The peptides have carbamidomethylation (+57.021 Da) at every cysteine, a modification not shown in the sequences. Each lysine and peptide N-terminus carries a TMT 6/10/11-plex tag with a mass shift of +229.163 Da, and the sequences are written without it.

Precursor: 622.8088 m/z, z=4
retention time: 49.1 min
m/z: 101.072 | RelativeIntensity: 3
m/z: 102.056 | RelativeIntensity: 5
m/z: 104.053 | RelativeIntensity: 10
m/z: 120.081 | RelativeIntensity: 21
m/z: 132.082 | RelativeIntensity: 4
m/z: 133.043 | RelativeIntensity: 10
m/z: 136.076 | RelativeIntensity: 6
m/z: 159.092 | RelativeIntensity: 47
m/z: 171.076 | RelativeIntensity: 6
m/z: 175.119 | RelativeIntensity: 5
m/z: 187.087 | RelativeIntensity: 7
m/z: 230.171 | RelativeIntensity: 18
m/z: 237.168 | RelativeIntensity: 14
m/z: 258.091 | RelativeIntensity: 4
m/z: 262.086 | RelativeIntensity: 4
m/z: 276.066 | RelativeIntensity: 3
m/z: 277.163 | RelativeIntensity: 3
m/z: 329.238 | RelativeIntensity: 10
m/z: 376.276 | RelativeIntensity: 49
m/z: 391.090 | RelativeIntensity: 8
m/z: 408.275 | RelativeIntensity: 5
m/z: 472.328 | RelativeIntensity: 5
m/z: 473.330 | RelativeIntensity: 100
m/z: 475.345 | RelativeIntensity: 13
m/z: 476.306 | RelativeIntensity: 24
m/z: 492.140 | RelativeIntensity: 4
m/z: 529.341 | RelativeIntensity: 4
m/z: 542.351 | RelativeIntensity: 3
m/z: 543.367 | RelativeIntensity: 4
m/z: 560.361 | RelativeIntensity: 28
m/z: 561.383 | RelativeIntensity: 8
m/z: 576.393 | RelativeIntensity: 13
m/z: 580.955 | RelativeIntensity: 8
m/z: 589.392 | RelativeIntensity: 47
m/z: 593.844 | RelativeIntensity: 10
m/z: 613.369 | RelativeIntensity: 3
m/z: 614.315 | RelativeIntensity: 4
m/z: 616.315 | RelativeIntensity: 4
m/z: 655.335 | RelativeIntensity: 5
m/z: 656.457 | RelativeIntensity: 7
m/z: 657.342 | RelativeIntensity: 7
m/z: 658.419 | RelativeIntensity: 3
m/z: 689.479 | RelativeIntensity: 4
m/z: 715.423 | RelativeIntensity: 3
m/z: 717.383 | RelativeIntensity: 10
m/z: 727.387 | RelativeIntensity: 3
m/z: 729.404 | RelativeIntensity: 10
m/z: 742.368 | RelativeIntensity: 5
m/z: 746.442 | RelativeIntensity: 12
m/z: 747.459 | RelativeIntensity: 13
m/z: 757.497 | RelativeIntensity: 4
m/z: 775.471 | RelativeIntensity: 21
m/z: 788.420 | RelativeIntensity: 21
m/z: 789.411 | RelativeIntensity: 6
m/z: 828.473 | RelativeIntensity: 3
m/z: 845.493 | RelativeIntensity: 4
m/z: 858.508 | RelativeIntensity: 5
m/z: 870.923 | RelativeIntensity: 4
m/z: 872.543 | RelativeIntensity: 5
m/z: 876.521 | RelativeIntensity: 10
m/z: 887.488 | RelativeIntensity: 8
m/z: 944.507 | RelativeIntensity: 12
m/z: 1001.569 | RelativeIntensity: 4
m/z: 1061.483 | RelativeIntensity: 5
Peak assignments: 473.330 [y2], 376.276 [y1], 589.392 [b3], 159.092 [W immonium], 560.361 [y3], 476.306 [b2], 120.081 [F immonium], 775.471 [b4], 230.171 [tag ion], 237.168 [y2++], 746.442 [y4], 104.053 [M immonium], 876.521 [b5], 329.238 [b1], 133.043 [C(cam) immonium], 391.090 [internal-CDD], 858.508 [b5-H2O], 262.086 [internal-TC], 492.140 [internal-TCDD], 542.351 [y3-H2O], 276.066 [internal-CD]
Top candidate: VFIWTCDDASGNM[+15.9949]WSPK - 99%
Theoretical neutral mass: 2487.1968 Da; Bond coverage: 9 of 16; Protein match: Protein SEC13 homolog (Sec13, Q5XFW8); Protein positions: 240-256; Organism: Rattus norvegicus

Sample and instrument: Sample from Rattus norvegicus. The digest was prepared with trypsin. The measurements used Q Exactive HF as the mass spectrometer and HCD for fragmentation.